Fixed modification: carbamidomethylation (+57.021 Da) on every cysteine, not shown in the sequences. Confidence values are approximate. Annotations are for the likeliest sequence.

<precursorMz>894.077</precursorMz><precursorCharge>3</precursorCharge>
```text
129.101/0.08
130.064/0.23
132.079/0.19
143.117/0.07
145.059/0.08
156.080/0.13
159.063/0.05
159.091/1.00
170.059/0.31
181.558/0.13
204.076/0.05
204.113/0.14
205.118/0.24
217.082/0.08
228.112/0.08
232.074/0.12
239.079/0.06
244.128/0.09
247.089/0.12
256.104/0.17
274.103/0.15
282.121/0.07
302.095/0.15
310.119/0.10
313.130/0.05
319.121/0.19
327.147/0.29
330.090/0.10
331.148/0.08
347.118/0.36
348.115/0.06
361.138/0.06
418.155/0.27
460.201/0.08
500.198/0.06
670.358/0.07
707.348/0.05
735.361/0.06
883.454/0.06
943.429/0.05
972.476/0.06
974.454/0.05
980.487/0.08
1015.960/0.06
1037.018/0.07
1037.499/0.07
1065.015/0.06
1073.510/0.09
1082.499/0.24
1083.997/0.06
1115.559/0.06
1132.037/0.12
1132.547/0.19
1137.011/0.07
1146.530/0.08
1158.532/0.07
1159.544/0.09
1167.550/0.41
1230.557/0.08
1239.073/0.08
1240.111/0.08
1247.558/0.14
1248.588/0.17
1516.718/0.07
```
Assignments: 205.12 = y2; 735.36 = y8; 1082.50 = y19++; 1132.04 = y20++; 1167.55 = y21++; 1247.56 = y22++; 347.12 = b2; 418.16 = b3; 244.13 = y3-H2O; 460.20 = y5-H2O; 980.49 = y17-H2O++; 1073.51 = y19-H2O++; 1158.53 = y21-H2O++; 1239.07 = y22-NH3++; 1137.01 = b19-NH3++; 319.12 = a2; 145.06 = SG internal; 217.08 = SE internal; 232.07 = CA internal; 274.10 = SEG internal; 159.09 = immonium W; 1132.55 = y20++ M+1
Assignment: WCAVGEQELRKCNQWSGLSEGSV (probable, 90%)
Mods: only the fixed ones
Chemical formula: C113H174N34O38S2
Intensity explained: 50%
Backbone bonds with an ion: 6 of 22
Protein match: Lactotransferrin (LTF, P02788)
Organism: Homo sapiens
Observed mass: 2679.209 Da
Stretches of unproven order: G5-W15, S16-G21, S22-V23

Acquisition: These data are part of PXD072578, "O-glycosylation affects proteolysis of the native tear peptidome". Sample: Homo sapiens. No protease was used to prepare these peptides. Instrument used: Orbitrap Eclipse. Fragmentation used: HCD.